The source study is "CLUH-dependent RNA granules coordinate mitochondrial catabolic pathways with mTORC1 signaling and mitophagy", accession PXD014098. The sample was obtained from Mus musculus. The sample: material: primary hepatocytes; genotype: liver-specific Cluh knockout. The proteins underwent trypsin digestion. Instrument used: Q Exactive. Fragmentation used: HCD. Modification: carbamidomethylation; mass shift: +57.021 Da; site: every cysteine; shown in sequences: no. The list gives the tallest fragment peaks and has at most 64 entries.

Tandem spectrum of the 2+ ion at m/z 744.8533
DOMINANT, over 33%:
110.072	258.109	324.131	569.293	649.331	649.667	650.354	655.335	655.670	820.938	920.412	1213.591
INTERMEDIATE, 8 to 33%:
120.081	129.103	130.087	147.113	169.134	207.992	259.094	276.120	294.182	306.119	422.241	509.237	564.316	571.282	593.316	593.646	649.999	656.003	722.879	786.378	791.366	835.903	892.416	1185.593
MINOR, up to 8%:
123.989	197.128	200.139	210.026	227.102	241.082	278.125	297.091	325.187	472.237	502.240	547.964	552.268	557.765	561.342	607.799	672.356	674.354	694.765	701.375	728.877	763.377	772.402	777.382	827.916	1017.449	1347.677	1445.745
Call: VERADGYEPPVQE
Confidence in the match: near certain, 99%
Molecular formula: C64H97N17O24 | Mass error: +1.9 ppm | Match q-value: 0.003 | Order taken from the database: V1-D5, G6-Y7, Q12-E13
Fragment annotation:
258.109 y2-H2O
259.094 y2-NH3
276.120 y2
294.182 int PPV
325.187 int PVQ
422.241 int PPVQ
472.237 y4
509.237 b9^2+
552.268 y5-NH3
557.765 b10^2+
569.293 y5
571.282 b5
763.377 a7
791.366 b7
892.416 a8
920.412 b8
1017.449 b9
1185.593 a11
1213.591 b11